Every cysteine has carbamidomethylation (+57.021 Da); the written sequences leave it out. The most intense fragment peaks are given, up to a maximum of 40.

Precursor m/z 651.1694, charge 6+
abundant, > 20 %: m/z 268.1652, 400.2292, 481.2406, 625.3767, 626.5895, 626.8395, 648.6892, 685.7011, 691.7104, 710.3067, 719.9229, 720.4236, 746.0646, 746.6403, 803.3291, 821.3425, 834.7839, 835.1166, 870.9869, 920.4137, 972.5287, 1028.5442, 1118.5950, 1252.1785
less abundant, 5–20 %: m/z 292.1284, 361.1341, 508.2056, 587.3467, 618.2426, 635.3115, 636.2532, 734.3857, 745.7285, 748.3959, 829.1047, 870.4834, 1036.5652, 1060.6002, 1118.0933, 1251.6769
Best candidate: TGSDFQGQVPASPQPGLYQGFSDVHKLLANHPKPQR
Confidence in the match: probable
Mods: none
Elemental formula: C174H265N51O52
Monoisotopic mass: 3900.9660 Da
Precursor neutral mass: 3900.973 Da
Residues the ladder does not order: T1-D4, G7-Q8, P10-Q14, P15-L17, G20-F21, S22-V24, H25-K26, L28-H31, P32-K33, P34-R36
Peak assignments:
268.17 → int. VPA
292.13 → int. YQ
361.13 → b4
400.23 → y3
481.24 → int. PASPQ
508.21 → b5
587.35 → y10++
618.24 → b6-H2O
625.38 → y5
636.25 → b6
648.69 → y17+++
719.92 → y12++
720.42 → y12++ isotope
745.73 → y19+++
746.06 → y19+++ isotope
803.33 → b8-H2O
821.34 → b8
834.78 → y22+++
835.12 → y22+++ isotope
870.48 → y15++
870.99 → y15++ isotope
920.41 → b9
972.53 → y17++
1036.57 → y18++
1060.60 → y9
1118.09 → y19++
1118.60 → y19++ isotope
1251.68 → y22++
1252.18 → y22++ isotope

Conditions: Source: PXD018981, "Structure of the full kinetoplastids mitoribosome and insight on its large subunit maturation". Species listed for the study: Leishmania tarentolae and Trypanosoma cruzi cruzi. Proteolysis: trypsin. Spectra from Q Exactive.